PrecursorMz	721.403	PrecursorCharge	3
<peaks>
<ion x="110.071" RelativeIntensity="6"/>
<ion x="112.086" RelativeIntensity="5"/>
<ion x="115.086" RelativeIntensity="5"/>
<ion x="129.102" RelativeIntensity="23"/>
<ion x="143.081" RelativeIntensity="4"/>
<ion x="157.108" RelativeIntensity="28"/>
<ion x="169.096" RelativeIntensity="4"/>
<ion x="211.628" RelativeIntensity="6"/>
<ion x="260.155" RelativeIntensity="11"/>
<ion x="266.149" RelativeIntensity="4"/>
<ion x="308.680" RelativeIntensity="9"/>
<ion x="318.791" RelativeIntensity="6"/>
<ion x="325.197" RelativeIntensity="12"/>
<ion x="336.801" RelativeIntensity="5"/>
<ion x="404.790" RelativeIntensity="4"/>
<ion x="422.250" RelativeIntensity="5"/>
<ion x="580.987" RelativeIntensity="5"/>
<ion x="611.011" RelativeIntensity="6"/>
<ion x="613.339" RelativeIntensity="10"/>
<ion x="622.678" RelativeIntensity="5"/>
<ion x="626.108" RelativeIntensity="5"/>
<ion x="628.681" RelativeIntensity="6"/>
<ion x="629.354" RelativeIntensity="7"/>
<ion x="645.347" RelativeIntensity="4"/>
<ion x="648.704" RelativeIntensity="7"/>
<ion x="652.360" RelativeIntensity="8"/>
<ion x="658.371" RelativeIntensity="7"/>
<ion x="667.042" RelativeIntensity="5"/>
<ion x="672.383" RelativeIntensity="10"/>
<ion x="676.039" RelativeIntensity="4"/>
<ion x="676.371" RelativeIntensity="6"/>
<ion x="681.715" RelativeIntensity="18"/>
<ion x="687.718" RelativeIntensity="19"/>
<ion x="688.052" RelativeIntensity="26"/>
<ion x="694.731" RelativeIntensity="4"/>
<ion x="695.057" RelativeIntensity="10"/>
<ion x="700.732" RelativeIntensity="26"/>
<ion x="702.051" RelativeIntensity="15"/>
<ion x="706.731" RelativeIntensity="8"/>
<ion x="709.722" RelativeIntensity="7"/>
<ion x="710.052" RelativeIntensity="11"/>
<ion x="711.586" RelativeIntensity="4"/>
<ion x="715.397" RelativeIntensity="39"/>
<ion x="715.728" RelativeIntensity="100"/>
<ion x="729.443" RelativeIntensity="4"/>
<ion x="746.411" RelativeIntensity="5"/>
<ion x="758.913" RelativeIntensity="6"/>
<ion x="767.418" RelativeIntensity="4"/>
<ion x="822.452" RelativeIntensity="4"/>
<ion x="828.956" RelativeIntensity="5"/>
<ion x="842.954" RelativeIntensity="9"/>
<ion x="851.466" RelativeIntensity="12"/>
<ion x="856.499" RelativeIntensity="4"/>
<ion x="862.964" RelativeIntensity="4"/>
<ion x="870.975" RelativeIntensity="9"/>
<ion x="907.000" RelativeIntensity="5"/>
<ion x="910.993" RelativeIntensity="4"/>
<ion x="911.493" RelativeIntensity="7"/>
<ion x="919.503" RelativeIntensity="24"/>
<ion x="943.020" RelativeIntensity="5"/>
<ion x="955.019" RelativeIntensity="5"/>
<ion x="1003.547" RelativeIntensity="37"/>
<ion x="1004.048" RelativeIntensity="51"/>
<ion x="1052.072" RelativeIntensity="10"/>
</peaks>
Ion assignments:
m/z 629.35: y7
m/z 856.50: y9 +AR
m/z 822.45: y17(2+)
m/z 870.98: y18(2+) +P
m/z 919.50: y19(2+) +P
m/z 613.34: y19(3+)
m/z 955.02: y20(2+) +A
m/z 1003.55: y21(2+) +P
m/z 325.20: b3 +RPA
m/z 422.25: b4 +P
m/z 211.63: b4(2+)
m/z 260.16: b5(2+) +P
m/z 308.68: b6(2+) +P
m/z 729.44: b7 +I
m/z 767.42: b15(2+)
m/z 851.47: b17(2+) +PA
m/z 910.99: y19-NH3(2+)
m/z 758.91: b15-NH3(2+)
m/z 842.95: b17-NH3(2+)
m/z 907.00: b18-NH3(2+)
m/z 715.40: precursor-H2O(3+)
m/z 715.73: precursor-NH3(3+)
m/z 115.09: internal-AA-CO
m/z 143.08: internal-AA
m/z 169.10: internal-PA
m/z 266.15: internal-PAP
m/z 112.09: immonium R-NH3
m/z 911.49: y19-NH3(2+) iso1
m/z 1004.05: y21(2+) iso1
Rank 1: RPAPPPISGGGYRARPAKAAAT 99%
Molecular formula: C95H156N32O26
Intensity explained: 55%
Bond coverage: 10 of 21
Organism: Homo sapiens
Precursor neutral mass: 2161.187 Da

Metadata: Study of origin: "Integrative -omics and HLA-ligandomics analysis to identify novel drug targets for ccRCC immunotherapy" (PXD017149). Species sampled: Homo sapiens. HLA ligandomics of clear cell renal cell carcinoma tumors, paired non-tumor kidney tissue and benign tissues was used to find tumor-exclusive HLA-presented peptides. These were intersected with ccRCC-enriched pathway genes from transcriptomics to propose immunotherapy targets. Recorded for this sample: material: tumor tissue; clinical group: clear cell renal cell carcinoma; extract: HLA class II peptides (Tü39 and L243 immunoprecipitation). Was there a digestion step? No, the peptides were measured without protease treatment. Fragmentation: HCD; instrument: LTQ Orbitrap.